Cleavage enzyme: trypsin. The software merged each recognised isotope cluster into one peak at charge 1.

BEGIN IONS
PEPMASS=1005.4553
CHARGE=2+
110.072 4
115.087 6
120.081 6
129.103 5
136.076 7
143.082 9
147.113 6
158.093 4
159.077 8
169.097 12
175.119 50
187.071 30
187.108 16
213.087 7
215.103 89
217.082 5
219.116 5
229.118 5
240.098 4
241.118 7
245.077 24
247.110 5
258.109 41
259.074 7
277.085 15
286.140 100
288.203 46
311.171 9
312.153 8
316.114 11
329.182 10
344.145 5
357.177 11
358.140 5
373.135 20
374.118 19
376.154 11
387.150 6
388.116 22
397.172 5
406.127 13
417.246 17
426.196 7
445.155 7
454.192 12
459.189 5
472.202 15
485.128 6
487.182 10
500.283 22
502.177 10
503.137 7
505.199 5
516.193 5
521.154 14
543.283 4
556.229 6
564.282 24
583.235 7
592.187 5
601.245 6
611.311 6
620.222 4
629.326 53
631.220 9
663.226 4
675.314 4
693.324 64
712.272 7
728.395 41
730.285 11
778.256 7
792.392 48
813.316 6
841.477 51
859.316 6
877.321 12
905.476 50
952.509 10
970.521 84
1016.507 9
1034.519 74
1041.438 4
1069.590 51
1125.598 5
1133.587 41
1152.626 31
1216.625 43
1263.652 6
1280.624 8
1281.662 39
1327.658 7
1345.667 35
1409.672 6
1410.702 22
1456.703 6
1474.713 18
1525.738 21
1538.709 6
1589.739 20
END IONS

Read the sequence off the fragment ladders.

For the precursor at m/z 1005.4553 in charge state 2+, the neutral mass is 2008.896 Da.

We read the y series from the C-terminus, starting from water plus a proton (19.018):
y1 175.119: +156.101 = R
y2 288.203: +113.084 = L/I
y3 417.246: +129.043 = E
y4 564.282: +147.036 = M(+15.99)
y5 693.324: +129.042 = E
y6 792.392: +99.068 = V
y7 905.476: +113.084 = L/I
y8 1034.519: +129.043 = E
y9 1133.587: +99.068 = V
y10 1280.624: +147.037 = M(+15.99)
y11 1409.672: +129.048 = E
y12 1538.709: +129.037 = E
From the last y ion up to MH+: 471.19 = a stretch of undetermined residues

The b series is read from the N-terminus and starts from a proton (1.007):
b2 215.103: +214.096 = a gap, perhaps D + V
b3 286.140: +71.037 = A
b4 357.177: +71.037 = A
b5 472.202: +115.025 = D
b6 601.245: +129.043 = E
b7 730.285: +129.040 = E
b8 877.321: +147.036 = M(+15.99)

Sequence with mass gaps: [214.096]AADEEM[Oxidation]VELVEM[Oxidation]ELR. L is written for L/I.

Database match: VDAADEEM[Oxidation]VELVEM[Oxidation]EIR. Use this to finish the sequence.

- VD: calculated 214.095, observed 214.096
The whole peptide comes to 2008.897 Da, against 2008.896 measured.

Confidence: near certain, 99%
Annotated peaks: 286.140 b(3), 215.103 b(2), 970.521 y(8)-CH4SO, 1034.519 y(8), 693.324 y(5), 629.326 y(5)-CH4SO, 841.477 y(7)-CH4SO, 1069.590 y(9)-CH4SO, 175.119 y(1), 905.476 y(7), 792.392 y(6), 288.203 y(2), 1216.625 y(10)-CH4SO, 728.395 y(6)-CH4SO, 258.109 int. DAA, 1133.587 y(9), 1345.667 y(11)-CH4SO, 187.071 int. DA, 564.282 y(4), 245.077 int. DE, 388.116 int. EEM[Oxidation]-H2O, 500.283 y(4)-CH4SO, 373.135 int. DAAD, 1589.739 y(13)-CH4SO, 374.118 int. DEE, 1474.713 y(12)-CH4SO, 417.246 y(3), 187.108 a(2), 277.085 int. EM[Oxidation], 472.202 b(5), 521.154 int. DEEM[Oxidation], 406.127 int. EEM[Oxidation], 877.321 b(8), 454.192 b(5)-H2O, 316.114 int. ADE, 357.177 b(4), 730.285 b(7), 376.154 int. EM[Oxidation]V, 329.182 a(4), 1016.507 y(8)-H2O, 143.082 int. AA, 159.077 int. DA-CO, 1280.624 y(10), 445.155 int. ADEE, 583.235 b(6)-H2O, 259.074 int. EM[Oxidation]-H2O, 712.272 b(7)-H2O, 601.245 b(6), 859.316 b(8)-H2O, 1538.709 y(12), 1409.672 y(11), 387.150 int. AADE, 115.087 int. AA-CO, 219.116 int. M[Oxidation]V-CO, 247.110 int. M[Oxidation]V, 229.118 int. VE, 505.199 int. EEM[Oxidation]V, 217.082 int. DE-CO, 675.314 y(5)-H2O, 1041.438 b(10)-CH4SO, 158.093 y(1)-NH3